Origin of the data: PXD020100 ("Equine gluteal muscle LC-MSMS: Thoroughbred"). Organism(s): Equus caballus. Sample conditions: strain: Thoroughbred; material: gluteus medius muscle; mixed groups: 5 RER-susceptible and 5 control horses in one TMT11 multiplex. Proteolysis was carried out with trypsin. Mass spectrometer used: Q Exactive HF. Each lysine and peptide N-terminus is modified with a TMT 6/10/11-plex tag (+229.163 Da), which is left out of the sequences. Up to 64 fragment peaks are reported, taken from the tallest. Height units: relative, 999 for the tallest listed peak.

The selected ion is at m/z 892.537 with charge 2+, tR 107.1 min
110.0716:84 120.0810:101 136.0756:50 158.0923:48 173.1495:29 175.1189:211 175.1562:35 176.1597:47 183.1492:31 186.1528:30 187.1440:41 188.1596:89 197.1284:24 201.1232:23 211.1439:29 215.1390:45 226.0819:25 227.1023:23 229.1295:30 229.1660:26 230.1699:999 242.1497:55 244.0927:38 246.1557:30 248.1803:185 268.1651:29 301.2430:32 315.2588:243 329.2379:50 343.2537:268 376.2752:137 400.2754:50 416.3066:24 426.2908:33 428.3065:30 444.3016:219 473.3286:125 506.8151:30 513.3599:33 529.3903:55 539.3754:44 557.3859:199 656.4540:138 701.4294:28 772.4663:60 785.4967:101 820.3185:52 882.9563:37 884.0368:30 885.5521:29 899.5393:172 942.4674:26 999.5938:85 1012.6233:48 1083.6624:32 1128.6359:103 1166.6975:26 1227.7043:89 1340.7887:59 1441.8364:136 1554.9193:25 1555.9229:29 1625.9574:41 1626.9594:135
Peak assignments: y1 +R = 175.1189; y2 +A = 246.1557; y6 = 701.4294; y7 +A = 772.4663; y8 +I = 885.5521; y9 +N = 999.5938; y10 +E = 1128.6359; y11 +V = 1227.7043; y12 +L = 1340.7887; y13 +T = 1441.8364; b1 +I = 343.2537; b2 +T = 444.3016; b3 +L = 557.3859; b4 +V = 656.4540; b5 +E = 785.4967; b6 +N = 899.5393; b7 +I = 1012.6233; b8 +A = 1083.6624; y1-NH3 = 158.0923; y2-NH3 = 229.1295; b2-H2O = 426.2908; b3-H2O = 539.3754; b9-H2O = 1166.6975; a1 = 315.2588; a2 = 416.3066; a3 = 529.3903; p-NH3(2+) = 884.0368; int. TL-CO = 187.1440; int. TL-H2O = 197.1284; int. TL = 215.1390; int. EN-H2O = 226.0819; int. LQ = 242.1497; int. EN = 244.0927; intact tag = 230.1699
Likeliest peptide: ITLVENIATLQIAR - near certain, 99%
Modifications: only the fixed ones; Backbone bonds with an ion: 10 of 13; From protein: Titin (TTN, A0A5F5PKC5); Position in protein: 5518-5531; Organism: Equus caballus